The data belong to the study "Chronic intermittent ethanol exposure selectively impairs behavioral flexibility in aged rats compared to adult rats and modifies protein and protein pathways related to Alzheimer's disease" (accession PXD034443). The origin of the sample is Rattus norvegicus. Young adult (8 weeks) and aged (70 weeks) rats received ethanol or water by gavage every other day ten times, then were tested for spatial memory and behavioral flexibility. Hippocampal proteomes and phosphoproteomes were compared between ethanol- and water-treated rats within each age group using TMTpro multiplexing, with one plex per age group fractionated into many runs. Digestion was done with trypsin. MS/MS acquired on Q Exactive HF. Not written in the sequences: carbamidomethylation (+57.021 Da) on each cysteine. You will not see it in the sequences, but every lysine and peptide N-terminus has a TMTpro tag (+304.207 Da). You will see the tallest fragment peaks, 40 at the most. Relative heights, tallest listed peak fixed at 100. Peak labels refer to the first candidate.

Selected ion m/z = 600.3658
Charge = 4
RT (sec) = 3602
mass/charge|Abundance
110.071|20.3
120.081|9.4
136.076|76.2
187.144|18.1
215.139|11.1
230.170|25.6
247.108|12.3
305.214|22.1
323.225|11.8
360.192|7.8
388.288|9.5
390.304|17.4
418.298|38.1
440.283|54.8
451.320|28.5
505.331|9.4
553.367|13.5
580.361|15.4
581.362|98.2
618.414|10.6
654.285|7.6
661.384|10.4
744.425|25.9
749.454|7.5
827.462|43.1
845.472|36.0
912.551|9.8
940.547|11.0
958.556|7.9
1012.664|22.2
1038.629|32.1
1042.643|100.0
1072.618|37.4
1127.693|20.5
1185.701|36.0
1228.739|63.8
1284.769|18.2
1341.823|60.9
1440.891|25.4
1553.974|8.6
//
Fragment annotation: 451.320 -> y1 +K, 580.361 -> y2 +E, 1012.664 -> y3 +K, 1127.693 -> y4 +D, 1228.739 -> y5 +T, 1341.823 -> y6 +I, 1440.891 -> y7 +V, 1553.974 -> y8 +L, 581.362 -> b2 +YL, 744.425 -> b3 +Y, 845.472 -> b4 +T, 958.556 -> b5 +L, 827.462 -> b4-H2O, 940.547 -> b5-H2O, 440.283 -> a1, 553.367 -> a2, 187.144 -> int. TL-CO, 215.139 -> int. TL, 136.076 -> Imm-Y, 305.214 -> whole tag
Suggested sequence: YLYTLVITDKEK (0.95)
PTMs: only the fixed ones
Chemical formula: C94[13C]21H187N17[15N]6O30
Precursor error: +0.0 ppm
Share of listed intensity explained: 61%
Order not fixed by the main ion series: Y1-L2